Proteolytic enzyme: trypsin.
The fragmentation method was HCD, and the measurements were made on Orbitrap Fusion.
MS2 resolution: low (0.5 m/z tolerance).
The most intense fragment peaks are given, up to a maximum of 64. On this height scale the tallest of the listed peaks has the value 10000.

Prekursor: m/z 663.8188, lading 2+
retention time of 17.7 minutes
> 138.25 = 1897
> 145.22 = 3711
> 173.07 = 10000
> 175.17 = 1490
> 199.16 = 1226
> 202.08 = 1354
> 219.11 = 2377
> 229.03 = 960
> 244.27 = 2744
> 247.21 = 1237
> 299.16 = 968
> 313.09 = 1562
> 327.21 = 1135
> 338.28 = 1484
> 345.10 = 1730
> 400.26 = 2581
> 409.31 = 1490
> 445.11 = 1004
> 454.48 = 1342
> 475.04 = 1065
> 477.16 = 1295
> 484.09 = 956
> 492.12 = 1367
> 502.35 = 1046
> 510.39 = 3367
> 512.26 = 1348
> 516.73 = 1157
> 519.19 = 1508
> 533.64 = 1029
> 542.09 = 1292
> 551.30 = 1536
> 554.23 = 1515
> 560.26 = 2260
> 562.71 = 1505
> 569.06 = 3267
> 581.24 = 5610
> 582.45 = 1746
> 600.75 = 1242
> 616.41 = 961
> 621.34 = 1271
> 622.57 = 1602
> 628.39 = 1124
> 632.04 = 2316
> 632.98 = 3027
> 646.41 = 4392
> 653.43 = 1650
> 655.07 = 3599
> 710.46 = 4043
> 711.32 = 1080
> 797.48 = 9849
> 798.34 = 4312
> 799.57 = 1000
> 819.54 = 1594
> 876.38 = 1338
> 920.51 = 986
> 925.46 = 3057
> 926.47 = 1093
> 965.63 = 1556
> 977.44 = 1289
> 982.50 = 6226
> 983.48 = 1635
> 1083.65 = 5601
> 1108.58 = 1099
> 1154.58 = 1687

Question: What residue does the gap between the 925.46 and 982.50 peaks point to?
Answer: Gap of 57.04 observed, consistent with residue mass 57.02 for glycine (G).

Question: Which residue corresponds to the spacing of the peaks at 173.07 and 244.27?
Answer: A residue mass of 71.04, that of alanine (A), matches the observed gap of 71.20.

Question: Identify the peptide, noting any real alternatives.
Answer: TAATGQSEATAYR (very high)

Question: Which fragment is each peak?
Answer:
| m/z | ion |
|---|---|
| 173.07 | b_2 |
| 797.48 | y_7 |
| 982.50 | y_9 |
| 581.24 | y_5 |
| 1083.65 | y_10 |
| 798.34 | y_7 13C |
| 710.46 | y_6 |
| 145.22 | a_2 |
| 655.07 | parent-H2O 2+ |
| 510.39 | y_4 |
| 925.46 | y_8 |
| 244.27 | b_3 |
| 345.10 | b_4 |
| 1154.58 | y_11 |
| 983.48 | y_9 13C |
| 175.17 | y_1 |
| 409.31 | y_3 |
| 338.28 | y_2 |
| 512.26 | b_6-H2O |
| 327.21 | b_4-H2O |
| 926.47 | y_8 13C |
| 711.32 | y_6 13C |

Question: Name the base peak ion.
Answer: m/z 173.07 is assigned as b_2, that is, the first 2 residues (TA), charge 1+.